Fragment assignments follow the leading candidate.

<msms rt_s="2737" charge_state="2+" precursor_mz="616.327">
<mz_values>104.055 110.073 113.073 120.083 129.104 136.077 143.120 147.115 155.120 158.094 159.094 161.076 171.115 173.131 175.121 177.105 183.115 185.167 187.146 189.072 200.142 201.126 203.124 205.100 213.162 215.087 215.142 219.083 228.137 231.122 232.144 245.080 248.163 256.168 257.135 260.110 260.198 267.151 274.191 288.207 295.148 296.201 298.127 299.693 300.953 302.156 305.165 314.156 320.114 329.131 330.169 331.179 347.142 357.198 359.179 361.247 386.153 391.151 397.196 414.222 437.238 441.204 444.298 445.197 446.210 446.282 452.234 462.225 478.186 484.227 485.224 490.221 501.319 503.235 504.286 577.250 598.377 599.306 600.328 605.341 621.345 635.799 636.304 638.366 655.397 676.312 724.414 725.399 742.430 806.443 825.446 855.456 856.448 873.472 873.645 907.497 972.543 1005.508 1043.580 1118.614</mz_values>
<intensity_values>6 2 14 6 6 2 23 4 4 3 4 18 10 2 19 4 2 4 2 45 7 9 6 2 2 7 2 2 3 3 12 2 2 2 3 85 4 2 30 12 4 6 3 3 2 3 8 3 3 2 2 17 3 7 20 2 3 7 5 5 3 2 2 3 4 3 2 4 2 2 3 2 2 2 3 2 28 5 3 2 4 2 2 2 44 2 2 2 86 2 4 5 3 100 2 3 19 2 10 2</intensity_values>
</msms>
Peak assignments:
175.121 y1
232.144 y2
444.298 y4
501.319 y5
598.377 y6
299.693 y6++
655.397 y7
742.430 y8
873.472 y9
437.238 y9++
972.543 y10
1043.580 y11
189.072 b2
260.110 b3
359.179 b4
490.221 b5
577.250 b6
158.094 y1-NH3
638.366 y7-NH3
724.414 y8-H2O
725.399 y8-NH3
855.456 y9-H2O
856.448 y9-NH3
161.076 a2
462.225 a5
143.120 int. AV-CO
171.115 int. AV
185.167 int. LV-CO
213.162 int. LV
219.083 int. MS
302.156 int. MAV
104.055 immonium M
Shortlist:
1. GMAVMSGPGLVGR (99%)
Chemical formula: C51H90N16O15S2
Matched intensity: 66%
Neutral mass: 1230.639 Da

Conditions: Sample details: material: bacterial cells; medium: meat simulation medium; time: exponential growth phase. Digestion enzyme: trypsin. These are HCD spectra acquired on Q Exactive HF-X.